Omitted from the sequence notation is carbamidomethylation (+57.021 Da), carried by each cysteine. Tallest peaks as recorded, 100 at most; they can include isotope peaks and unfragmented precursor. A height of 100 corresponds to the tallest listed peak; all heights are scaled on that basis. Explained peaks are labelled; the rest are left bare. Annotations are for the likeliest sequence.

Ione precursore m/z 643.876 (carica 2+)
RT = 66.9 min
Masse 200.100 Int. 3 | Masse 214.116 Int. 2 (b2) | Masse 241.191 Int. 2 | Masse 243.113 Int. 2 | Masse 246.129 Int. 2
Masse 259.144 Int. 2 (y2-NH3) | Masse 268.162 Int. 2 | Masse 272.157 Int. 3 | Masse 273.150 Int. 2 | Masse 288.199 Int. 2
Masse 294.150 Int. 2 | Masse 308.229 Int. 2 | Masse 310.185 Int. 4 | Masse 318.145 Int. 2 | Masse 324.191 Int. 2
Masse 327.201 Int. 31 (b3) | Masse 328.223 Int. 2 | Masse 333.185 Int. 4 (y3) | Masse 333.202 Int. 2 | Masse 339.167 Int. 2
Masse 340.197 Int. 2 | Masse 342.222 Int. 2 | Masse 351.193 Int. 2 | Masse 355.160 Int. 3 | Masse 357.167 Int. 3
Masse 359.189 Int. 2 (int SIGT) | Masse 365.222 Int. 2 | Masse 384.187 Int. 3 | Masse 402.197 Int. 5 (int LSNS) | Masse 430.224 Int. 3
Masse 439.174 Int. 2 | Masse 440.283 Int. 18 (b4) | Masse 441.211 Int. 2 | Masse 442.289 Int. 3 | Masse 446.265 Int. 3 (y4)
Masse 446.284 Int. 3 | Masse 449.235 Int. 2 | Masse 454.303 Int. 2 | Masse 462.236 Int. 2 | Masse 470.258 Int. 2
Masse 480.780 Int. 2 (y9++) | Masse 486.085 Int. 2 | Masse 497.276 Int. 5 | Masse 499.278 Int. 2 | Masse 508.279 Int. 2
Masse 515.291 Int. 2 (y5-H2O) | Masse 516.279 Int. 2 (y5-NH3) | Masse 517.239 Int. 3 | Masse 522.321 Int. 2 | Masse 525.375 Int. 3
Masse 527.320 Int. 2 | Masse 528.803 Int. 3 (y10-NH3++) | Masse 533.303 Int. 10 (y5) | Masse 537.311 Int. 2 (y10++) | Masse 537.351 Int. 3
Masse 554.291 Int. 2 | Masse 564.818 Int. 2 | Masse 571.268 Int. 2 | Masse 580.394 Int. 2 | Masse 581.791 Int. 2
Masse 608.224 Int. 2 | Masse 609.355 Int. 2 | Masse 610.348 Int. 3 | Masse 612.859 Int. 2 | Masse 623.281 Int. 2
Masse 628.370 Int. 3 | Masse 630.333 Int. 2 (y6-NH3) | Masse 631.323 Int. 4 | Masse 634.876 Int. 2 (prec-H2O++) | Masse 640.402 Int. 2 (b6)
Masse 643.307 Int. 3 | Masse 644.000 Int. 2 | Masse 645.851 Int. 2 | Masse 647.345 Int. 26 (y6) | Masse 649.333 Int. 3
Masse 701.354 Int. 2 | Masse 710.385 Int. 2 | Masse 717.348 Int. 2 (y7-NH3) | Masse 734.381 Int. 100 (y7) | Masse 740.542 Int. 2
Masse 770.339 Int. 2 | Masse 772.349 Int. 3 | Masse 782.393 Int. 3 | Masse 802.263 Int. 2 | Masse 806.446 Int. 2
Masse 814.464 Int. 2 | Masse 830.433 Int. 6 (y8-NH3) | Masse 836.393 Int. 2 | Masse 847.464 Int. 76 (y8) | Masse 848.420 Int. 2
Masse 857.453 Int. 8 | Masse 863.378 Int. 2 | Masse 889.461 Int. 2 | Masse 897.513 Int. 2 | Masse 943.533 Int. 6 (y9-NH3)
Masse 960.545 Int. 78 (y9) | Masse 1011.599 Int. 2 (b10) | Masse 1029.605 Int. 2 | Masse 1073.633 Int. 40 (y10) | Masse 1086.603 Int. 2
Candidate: NVILLSNSIGTR
Confidence: near certain
Close rivals: -
Explained intensity: 71% | Backbone bonds with an ion: 9 of 11 | From protein: Probable phosphatidylglycerophosphatase, mitochondrial (gep4, Q9Y7U3) | Position in protein: 89-100 | Organism: Schizosaccharomyces pombe | Measured neutral mass: 1285.737 Da | Order not fixed by the main ion series: N1-V2, T11-R12

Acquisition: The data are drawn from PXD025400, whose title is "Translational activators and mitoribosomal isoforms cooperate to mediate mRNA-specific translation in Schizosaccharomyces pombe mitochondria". Biological source: Schizosaccharomyces pombe 927. Sample details: material: mitochondria; extract: anti-cMyc immunoprecipitate. Peptides were produced with trypsin as the protease. The data come from timsTOF Pro.